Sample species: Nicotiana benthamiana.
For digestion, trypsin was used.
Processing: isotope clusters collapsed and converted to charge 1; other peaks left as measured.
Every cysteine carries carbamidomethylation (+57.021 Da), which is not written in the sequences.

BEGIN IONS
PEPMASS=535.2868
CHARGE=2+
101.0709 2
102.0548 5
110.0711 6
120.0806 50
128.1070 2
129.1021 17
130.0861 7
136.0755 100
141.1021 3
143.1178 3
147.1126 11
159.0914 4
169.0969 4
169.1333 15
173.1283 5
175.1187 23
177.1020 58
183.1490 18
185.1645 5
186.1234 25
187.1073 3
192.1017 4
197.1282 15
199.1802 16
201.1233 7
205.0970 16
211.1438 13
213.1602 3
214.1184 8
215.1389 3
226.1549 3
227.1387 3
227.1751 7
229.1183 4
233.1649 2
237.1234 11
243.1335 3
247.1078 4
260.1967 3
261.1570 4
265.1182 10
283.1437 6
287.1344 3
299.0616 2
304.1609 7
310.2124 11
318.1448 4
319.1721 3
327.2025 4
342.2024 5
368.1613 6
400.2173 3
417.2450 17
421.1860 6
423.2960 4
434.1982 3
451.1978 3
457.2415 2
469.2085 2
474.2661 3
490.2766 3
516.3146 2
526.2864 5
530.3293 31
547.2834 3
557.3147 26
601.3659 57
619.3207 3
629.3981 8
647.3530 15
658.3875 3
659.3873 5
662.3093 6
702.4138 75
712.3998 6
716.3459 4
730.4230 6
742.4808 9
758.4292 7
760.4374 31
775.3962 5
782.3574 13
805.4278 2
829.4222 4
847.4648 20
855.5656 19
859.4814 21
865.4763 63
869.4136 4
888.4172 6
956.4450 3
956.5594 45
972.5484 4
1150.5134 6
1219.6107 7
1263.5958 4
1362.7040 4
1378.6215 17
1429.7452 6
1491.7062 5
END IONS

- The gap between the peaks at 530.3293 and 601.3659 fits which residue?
  The two peaks differ by 71.0366; this matches alanine (A), residue mass 71.0371.

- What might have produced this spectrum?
  1) GFYTAILER - 95%

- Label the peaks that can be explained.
  y1 (175.1187), y2 (304.1609), y3 (417.2450), y4 (530.3293), y5 (601.3659), y6 (702.4138), y7 (865.4763), b2 (205.0970), b3 (368.1613), b4 (469.2085), y2-NH3 (287.1344), y3-NH3 (400.2173), y7-H2O (847.4648), b4-H2O (451.1978), a2 (177.1020), p-H2O 2+ (526.2864), int(IL-CO) (199.1802), int(LE-CO) (215.1389), int(IL) (227.1751), int(YT-CO) (237.1234), int(LE) (243.1335), int(YT-H2O) (247.1078), int(YT) (265.1182), immonium E (102.0548), immonium F (120.0806), immonium Y (136.0755)

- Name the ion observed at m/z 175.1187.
  Assignment for m/z 175.1187: y1, i.e. the last residue (R), charge 1+.

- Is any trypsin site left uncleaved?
  No missed sites.

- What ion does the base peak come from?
  The peak at m/z 136.0755 is the ion immonium Y, which here means the immonium ion of tyrosine.

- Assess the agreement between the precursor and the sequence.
  Referenced to the computed m/z of 535.2875, the error is -1.3 ppm.